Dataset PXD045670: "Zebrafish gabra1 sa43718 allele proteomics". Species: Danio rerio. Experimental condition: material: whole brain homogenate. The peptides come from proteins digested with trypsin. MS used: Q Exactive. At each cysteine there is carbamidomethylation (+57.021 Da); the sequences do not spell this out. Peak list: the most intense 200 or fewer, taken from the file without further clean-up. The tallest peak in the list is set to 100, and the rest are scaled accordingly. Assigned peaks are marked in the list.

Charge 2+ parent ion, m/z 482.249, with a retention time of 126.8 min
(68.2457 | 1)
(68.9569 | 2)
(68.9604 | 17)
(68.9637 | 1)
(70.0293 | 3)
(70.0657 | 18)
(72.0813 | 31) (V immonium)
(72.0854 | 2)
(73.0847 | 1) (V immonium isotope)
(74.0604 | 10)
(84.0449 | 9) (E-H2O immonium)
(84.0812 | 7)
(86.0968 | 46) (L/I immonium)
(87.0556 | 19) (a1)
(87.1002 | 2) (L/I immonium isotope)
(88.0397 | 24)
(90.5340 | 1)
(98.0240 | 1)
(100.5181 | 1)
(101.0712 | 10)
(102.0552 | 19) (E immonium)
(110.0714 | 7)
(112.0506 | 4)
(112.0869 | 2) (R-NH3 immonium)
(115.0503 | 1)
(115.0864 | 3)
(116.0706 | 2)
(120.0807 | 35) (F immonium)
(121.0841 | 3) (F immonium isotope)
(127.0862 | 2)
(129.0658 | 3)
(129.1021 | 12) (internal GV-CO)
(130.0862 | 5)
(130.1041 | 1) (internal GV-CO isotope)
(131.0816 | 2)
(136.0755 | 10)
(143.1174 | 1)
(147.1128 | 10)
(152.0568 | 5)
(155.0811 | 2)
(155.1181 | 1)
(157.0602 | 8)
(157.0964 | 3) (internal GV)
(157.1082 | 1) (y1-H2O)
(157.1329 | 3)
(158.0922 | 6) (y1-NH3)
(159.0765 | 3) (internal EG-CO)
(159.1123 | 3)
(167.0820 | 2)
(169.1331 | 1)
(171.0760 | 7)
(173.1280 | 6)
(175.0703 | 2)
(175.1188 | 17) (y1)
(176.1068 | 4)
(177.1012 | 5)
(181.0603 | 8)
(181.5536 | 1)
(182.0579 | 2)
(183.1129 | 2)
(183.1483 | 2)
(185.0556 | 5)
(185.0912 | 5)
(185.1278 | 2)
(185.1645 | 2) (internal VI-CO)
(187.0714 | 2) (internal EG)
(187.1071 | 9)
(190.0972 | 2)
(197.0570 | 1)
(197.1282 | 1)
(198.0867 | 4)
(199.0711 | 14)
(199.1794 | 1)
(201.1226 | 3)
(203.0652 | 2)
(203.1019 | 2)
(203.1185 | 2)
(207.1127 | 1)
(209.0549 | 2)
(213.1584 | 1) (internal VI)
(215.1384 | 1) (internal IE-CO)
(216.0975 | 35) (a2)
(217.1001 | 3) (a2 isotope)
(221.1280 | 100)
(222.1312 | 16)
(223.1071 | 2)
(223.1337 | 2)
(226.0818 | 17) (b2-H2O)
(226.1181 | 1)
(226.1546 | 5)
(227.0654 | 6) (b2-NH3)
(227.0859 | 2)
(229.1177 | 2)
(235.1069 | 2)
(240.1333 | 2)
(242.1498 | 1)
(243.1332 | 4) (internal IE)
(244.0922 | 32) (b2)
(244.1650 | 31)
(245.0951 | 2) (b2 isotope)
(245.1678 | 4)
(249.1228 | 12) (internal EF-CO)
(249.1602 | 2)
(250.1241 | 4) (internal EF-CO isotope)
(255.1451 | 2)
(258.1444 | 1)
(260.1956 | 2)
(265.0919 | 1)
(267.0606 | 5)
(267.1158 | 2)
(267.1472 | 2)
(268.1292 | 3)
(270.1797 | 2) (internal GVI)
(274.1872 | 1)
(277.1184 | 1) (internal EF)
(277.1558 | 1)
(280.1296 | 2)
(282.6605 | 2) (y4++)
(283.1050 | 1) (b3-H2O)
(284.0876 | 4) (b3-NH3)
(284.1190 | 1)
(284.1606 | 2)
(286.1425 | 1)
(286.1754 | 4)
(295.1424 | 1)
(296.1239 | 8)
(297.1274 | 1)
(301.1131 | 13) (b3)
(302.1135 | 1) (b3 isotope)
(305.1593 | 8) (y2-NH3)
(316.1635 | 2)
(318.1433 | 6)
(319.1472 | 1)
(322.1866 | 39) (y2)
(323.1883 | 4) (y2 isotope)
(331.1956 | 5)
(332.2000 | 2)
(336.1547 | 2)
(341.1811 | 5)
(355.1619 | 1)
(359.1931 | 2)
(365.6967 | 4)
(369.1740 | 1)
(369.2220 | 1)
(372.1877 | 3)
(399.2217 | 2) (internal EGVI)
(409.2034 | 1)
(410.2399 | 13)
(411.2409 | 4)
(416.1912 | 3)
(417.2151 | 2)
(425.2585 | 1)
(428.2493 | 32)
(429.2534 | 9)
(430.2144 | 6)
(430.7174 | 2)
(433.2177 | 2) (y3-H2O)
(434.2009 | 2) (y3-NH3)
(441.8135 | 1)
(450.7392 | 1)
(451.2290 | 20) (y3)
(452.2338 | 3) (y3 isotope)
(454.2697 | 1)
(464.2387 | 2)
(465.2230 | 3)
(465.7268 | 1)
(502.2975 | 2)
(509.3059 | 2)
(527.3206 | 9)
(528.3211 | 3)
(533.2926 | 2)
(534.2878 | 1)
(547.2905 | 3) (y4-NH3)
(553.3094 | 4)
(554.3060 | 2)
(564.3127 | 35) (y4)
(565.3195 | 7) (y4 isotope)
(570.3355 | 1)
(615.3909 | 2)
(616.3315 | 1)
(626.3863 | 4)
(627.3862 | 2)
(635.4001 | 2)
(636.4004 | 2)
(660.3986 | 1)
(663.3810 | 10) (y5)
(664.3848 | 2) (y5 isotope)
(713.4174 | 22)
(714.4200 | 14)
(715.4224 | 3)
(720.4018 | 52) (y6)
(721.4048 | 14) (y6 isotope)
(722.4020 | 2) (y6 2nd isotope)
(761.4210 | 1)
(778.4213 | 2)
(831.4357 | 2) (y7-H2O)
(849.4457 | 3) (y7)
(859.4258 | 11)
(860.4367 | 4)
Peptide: NEGVIEFR [near certain]
Chemical formula: C42H66N12O14
Calculated monoisotopic mass: 962.4821 Da
Matched intensity: 45%